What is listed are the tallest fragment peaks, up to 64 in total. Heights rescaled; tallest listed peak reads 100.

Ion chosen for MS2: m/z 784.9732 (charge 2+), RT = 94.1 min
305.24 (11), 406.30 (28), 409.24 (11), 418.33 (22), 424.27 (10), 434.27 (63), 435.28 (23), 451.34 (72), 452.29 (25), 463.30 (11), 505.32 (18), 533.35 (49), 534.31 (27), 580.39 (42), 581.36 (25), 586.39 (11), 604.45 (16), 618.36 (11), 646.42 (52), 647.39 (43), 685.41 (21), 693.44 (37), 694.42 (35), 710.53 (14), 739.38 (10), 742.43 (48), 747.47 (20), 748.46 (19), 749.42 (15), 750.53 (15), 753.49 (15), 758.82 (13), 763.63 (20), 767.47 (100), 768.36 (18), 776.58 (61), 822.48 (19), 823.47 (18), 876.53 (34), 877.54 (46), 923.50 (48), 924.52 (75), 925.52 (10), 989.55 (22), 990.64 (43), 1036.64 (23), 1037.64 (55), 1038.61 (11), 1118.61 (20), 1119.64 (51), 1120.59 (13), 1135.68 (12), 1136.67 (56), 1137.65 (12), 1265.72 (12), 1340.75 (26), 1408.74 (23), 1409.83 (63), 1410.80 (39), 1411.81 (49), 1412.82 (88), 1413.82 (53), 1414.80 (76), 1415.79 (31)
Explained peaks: {"y1 +K[TMTpro]": 451.34, "y2 +E": 580.39, "y3 +I": 693.44, "y4 +E": 822.48, "y5 +T": 923.50, "y6 +I": 1036.64, "y7 +V": 1135.68, "b1 +[TMTpro]-E": 434.27, "b2 +V": 533.35, "b3 +I": 646.42, "b4 +T": 747.47, "b5 +E": 876.53, "b6 +I": 989.55, "b7 +E": 1118.61, "a1": 406.30, "a2": 505.32, "a3": 618.36, "b1 iso1": 435.28, "y1 iso1": 452.29}
Likeliest peptide: [TMTpro]-EVITEIEK[TMTpro]
Match probability: 0.80
Alternative assignments: [TMTpro]-EVLTELEK[TMTpro] (0.20)
The I/L forms fit the peaks equally well.
Precursor neutral mass: 1567.932 Da

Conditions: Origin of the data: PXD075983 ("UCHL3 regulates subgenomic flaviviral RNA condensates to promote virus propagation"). Organism: Homo sapiens. Biotin-labelled proteins captured on streptavidin magnetic beads, eluted by boiling, digested, TMT labelled, peptides fractionated; LC-MS/MS on Q Exactive Orbitrap. Sample details: strain: HEK293; material: streptavidin pulldown of cell lysate; extract: biotinylated proteins (BASU proximity labelling, streptavidin enrichment); mixed conditions: ZIKV sfRNA-BoxB or control RNA motif, Zika virus or mock infection. The proteins were cleaved with trypsin. Fragmentation was carried out by CID, with Q Exactive HF as the instrument. Expect fragment mass errors of up to 0.5 m/z.